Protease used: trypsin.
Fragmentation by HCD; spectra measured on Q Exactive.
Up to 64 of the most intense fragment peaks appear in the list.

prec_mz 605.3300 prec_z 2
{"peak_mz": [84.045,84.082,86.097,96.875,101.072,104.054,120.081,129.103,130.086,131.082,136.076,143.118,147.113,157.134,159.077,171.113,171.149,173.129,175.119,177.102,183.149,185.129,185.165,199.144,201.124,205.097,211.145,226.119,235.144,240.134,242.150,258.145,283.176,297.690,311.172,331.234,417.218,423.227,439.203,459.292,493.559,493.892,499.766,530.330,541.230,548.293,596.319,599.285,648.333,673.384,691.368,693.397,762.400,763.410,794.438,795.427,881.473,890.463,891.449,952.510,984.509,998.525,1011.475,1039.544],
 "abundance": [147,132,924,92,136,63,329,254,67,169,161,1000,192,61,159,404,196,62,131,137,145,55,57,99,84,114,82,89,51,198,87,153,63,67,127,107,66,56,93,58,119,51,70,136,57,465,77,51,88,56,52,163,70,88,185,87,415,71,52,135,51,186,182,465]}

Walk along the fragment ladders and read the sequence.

The precursor at m/z 605.3300 with charge 2+ has a neutral mass of 1208.645 Da.

y series, reading in from the C-terminus, initial value water plus a proton (19.018):
y1 147.113: +128.095 = K
y3 331.234: +184.121 = a gap (could be A + L/I, in either order)
y4 459.292: +128.058 = Q
y5 530.330: +71.038 = A
y6 693.397: +163.067 = Y
y7 794.438: +101.041 = T
y8 881.473: +87.035 = S
y9 952.510: +71.037 = A
y10 1039.544: +87.034 = S
From: last y ion; to: whole peptide (MH+); difference: 170.11 = a gap (could be A + V, or G + L/I, in either order)

In the b series, reading runs from the N-terminus and begins at a proton (1.007):
b2 171.113: +170.106 = a gap (could be A + V, or G + L/I, in either order)
b3 258.145: +87.032 = S

That gives <gap 170.106>SASTYAQ<gap 184.121>K; these steps do not settle the rest.

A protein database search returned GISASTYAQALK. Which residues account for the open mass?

170.106: GI, 170.106 by calculation
184.121: AL, 184.121 by calculation
Its calculated mass is 1208.640 Da, and the precursor gives 1208.645.

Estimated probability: 0.99
Assignments:
a2	143.118
Imm-L/I	86.097
y10	1039.544
y8	881.473
b2	171.113
y1-H2O	129.103
b3-H2O	240.134
y1	147.113
y7	794.438
internal-SA-CO	131.082
y6	693.397
Imm-Y	136.076
internal-SA	159.077
b3	258.145
Imm-Q-NH3	84.045
y5	530.330
Imm-Q	101.072
y9	952.510
Imm-K-NH3	84.082
b4-H2O	311.172
y3	331.234
internal-IS	201.124
prec-H2O++	596.319
y1-NH3	130.086
internal-IS-CO	173.129
internal-AL-CO	157.134
y4	459.292
internal-AL	185.129